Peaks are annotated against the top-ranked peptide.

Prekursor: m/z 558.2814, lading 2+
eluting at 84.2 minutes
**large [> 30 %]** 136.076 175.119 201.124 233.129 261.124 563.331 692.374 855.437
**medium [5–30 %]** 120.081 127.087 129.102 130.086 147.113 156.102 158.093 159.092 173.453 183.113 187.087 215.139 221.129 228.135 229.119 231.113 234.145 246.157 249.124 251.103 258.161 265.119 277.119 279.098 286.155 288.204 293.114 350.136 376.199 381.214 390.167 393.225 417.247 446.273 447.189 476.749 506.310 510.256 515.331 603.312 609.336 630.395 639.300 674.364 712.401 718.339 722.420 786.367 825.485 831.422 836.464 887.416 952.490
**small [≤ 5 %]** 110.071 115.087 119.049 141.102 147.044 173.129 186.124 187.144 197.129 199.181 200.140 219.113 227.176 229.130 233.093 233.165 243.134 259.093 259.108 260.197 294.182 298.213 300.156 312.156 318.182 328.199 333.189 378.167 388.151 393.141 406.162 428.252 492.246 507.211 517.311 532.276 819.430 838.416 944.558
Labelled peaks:
y1 +R 175.119
y2 +A 246.157
y3 +F 393.225
y4 +I 506.310
y5 +G 563.331
y6 +E 692.374
y7 +Y 855.437
y8 +P 952.490
y8^2 476.749
b2 +YP 261.124
y1-NH3 158.093
y2-NH3 229.130
y3-NH3 376.199
y6-H2O 674.364
y7-NH3 838.416
a2 233.129
internal FA 219.113
internal YE-CO 265.119
internal YE 293.114
internal EGI 300.156
internal GIF 318.182
internal YEG 350.136
internal PYE 390.167
internal PYEG 447.189
imm(F) 120.081
imm(Y) 136.076
Hits:
#1 YPYEGIFAR (confidence 0.99)
Modifications: none; Precursor mass error: +3.1 ppm; Matched intensity: 52%; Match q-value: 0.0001; From protein: Autotransporter beta-domain protein (HMPREF0397_1283, D5RDJ8); Organism: Fusobacterium nucleatum; Observed mass: 1114.548 Da

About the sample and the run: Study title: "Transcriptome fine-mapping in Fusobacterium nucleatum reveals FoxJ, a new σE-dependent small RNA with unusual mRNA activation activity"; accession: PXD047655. Derived from Fusobacterium nucleatum subsp. nucleatum ATCC 23726. Proteolytic enzyme: trypsin. Fragmentation: HCD; instrument: Orbitrap Fusion.